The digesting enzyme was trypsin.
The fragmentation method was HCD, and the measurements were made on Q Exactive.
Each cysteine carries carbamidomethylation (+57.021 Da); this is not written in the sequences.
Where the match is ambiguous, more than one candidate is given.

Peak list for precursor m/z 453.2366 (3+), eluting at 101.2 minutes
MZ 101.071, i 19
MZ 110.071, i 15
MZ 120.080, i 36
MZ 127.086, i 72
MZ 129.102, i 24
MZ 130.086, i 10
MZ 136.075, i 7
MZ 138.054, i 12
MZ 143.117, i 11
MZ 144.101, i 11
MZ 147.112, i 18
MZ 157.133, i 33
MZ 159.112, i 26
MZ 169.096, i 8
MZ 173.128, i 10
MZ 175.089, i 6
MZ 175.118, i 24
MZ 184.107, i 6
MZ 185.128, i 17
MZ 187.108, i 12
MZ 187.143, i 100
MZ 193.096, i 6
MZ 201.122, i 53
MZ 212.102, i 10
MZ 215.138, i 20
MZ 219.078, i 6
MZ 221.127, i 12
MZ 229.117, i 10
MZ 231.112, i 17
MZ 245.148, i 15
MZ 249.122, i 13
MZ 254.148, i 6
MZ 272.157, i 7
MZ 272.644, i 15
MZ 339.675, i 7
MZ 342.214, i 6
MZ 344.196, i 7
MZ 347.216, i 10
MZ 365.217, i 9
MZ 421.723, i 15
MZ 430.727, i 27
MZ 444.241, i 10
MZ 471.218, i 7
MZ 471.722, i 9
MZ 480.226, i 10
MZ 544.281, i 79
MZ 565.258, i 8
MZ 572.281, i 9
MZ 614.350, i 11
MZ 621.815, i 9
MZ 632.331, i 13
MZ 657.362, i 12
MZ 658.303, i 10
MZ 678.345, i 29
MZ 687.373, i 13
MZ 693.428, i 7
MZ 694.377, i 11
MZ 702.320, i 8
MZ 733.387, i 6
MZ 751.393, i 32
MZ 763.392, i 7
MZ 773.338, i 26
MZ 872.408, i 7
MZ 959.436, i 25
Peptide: TIALSVDSAESHK - 0.99
Formula: C57H96N16O22; Intensity explained: 27%; Bonds covered: 6 of 12; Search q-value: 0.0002; Observed mass: 1356.688 Da; Order taken from the database: T1-I2, A3-L4, S8-H12
Peak identities: 110.07 [Imm-H], 129.10 [y1-H2O], 130.09 [y1-NH3], 147.11 [y1], 187.14 [a2], 215.14 [b2], 254.15 [internal ALS-H2O], 272.16 [internal ALS], 471.22 [y9-H2O^2], 480.23 [y9^2], 572.28 [y11^2], 658.30 [y6], 773.34 [y7], 872.41 [y8], 959.44 [y9]